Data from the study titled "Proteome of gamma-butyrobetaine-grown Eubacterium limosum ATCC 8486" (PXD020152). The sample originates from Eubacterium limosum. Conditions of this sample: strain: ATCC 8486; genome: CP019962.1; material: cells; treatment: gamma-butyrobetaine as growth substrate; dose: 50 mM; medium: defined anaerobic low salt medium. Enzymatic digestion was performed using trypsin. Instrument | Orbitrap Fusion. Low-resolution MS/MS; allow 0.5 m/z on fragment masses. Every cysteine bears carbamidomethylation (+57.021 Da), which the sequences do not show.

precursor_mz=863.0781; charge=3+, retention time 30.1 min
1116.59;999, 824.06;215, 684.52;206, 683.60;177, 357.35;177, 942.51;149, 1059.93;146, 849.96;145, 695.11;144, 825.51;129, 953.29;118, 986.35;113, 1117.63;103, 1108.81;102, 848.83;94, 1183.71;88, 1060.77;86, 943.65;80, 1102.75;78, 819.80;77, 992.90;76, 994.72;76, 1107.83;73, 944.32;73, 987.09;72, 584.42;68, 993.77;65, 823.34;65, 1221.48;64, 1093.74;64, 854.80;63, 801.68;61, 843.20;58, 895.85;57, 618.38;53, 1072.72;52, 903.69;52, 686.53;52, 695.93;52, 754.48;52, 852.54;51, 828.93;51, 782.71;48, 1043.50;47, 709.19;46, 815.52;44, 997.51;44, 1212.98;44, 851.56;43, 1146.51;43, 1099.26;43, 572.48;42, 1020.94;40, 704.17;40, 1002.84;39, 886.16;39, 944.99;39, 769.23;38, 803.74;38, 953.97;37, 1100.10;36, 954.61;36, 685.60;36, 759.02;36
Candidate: DKMEIHNEFEDQECVVNIPLK
Probability correct: 99%
Runners-up: none
Molecular formula: C111H175N29O38S2
Monoisotopic mass: 2586.2094 Da
Precursor error: +1.2 ppm
Bonds covered: 11 of 20
Observed mass: 2586.212 Da
Interpreted peaks: y3 at 357.35 | y5 at 584.42 | y6 at 683.60 | b11 2+ at 695.11 | b6 at 754.48 | b12 2+ at 759.02 | y7 at 782.71 | y8 at 942.51 | y8 M+1 at 943.65 | b15 2+ at 953.29 | y16 2+ at 986.35 | b8 at 997.51 | b17 2+ at 1059.93